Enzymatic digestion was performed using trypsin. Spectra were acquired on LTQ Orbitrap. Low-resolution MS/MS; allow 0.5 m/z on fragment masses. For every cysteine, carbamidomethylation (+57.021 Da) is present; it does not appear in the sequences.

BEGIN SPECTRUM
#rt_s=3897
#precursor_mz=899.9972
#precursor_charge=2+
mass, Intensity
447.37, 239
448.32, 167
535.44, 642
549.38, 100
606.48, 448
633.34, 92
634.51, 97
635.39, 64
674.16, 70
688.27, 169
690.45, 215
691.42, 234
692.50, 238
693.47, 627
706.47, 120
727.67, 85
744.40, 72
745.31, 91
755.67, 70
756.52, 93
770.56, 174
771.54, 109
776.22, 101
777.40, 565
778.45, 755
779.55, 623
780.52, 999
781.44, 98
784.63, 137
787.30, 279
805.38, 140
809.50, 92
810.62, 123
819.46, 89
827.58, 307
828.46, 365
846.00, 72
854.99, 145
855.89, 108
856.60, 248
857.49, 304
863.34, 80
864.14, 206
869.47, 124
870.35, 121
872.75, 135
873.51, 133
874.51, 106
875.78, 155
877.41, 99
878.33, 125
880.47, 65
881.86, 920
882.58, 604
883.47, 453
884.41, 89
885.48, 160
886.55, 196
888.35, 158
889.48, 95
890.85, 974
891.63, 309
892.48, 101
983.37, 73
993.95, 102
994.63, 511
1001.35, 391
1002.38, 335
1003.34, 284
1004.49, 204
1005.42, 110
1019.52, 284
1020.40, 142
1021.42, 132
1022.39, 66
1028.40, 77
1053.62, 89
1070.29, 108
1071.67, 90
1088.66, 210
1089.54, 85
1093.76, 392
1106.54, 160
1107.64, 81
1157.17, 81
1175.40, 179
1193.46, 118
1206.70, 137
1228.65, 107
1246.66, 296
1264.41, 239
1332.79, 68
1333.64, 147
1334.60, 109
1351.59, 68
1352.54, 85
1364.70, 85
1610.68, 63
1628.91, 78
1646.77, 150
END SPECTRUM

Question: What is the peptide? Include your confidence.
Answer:
* YEAAGTLVTLSSAPTAIK(+6.02), probability 99%

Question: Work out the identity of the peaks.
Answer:
  447.37 y9++
  535.44 y5+
  606.48 y6+
  674.16 y14-H2O++
  693.47 y7+
  706.47 b7+
  780.52 y8+
  781.44 y8+ isotope
  805.38 b8+
  890.85 parent-H2O++
  994.63 y10+
  1019.52 b10+
  1020.40 b10+ isotope
  1088.66 b11-H2O+
  1089.54 b11-H2O+ isotope
  1093.76 y11+
  1106.54 b11+
  1107.64 b11+ isotope
  1206.70 y12+
  1246.66 b13-H2O+
  1628.91 b17-H2O+

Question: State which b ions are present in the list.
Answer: b7, b8, b10 and b11.